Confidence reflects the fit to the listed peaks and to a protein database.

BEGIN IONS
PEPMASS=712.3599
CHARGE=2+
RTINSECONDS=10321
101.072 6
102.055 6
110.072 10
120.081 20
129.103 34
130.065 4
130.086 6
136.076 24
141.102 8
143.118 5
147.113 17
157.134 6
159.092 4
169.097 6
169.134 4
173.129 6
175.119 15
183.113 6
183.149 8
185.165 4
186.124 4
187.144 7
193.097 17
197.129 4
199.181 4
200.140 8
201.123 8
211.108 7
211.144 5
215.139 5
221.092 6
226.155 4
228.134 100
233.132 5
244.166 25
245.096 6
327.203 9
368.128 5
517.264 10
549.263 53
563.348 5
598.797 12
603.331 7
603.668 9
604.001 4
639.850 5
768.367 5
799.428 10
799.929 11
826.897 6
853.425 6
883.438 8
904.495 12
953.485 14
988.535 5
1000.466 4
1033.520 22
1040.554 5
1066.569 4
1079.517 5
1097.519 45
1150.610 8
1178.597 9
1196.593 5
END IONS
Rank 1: LNVPM(ox)TLEDFTK - 90%
Modified residues: oxidation on M5; Protein's organism: Drosophila melanogaster; Measured neutral mass: 1422.705 Da; Stretches of unproven order: L1-N2, T6-T11
Peak identities:
ion	m/z
y1	147.113
y7	853.425
y8	1000.466
y9	1097.519
y9^2	549.263
y10	1196.593
y10^2	598.797
b2	228.134
b3	327.203
y1-18	129.103
y1-17	130.086
y9-64	1033.520
y9-18	1079.517
y9-64^2	517.264
b2-17	211.108
a2	200.140
int(VP-28)	169.134
int(TL-28)	187.144
int(VP)	197.129
int(TL)	215.139
int(PM(ox))	245.096
immonium E	102.055
immonium F	120.081

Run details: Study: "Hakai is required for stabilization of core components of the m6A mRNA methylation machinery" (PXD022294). The sample comes from Drosophila melanogaster. Recorded for this sample: strain: S2R+; material: cells; genotype: control knockdown (lacZ dsRNA). Proteins were digested with trypsin. Peptides were fragmented with HCD and the spectra were recorded on Q Exactive Plus.